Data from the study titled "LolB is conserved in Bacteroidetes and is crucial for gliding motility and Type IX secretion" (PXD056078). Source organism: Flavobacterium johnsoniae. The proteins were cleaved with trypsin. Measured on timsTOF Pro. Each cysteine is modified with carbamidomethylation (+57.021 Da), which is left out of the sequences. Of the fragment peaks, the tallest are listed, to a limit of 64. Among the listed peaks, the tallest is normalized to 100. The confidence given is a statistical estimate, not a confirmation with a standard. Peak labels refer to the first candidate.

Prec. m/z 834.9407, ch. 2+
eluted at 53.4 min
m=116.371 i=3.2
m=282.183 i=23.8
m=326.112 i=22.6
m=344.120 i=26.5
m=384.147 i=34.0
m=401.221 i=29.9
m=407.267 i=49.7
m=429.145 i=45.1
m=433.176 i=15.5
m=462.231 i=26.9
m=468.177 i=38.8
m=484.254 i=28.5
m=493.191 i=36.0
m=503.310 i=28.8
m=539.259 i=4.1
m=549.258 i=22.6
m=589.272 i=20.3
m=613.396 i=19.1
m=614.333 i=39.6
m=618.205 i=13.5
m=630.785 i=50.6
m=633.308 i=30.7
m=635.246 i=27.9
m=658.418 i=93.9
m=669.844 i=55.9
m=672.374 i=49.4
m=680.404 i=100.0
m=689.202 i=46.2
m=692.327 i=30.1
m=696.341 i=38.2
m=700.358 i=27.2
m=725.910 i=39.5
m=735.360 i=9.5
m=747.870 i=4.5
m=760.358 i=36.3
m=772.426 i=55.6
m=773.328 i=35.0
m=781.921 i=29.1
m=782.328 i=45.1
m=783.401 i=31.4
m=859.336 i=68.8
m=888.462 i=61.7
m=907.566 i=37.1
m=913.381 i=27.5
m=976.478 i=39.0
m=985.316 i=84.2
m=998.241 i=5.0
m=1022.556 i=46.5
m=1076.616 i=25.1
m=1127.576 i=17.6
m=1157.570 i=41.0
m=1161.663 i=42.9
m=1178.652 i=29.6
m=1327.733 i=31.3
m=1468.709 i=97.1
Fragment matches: b3-H2O = 326.112, b3 = 344.120, y3 = 407.267, b6-NH3 = 618.205, b6 = 635.246, y6 = 680.404, b11-H2O = 1157.570, y11-NH3 = 1161.663
Best candidate: DNNFGSQLLSVSFIK, 0.90
Formula: C75H117N19O24
Calculated mass: 1667.8519 Da
Share of listed intensity explained: 16%
Backbone bonds with an ion: 4 of 14
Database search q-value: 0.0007
From protein: Amidohydrolase peptidase family M20D (Fjoh_4603, A5FB23)
Species: Flavobacterium johnsoniae
Measured neutral mass: 1667.867 Da
Residues whose order the peaks leave open: D1-N3, F4-S6, Q7-L9, S10-S12, F13-K15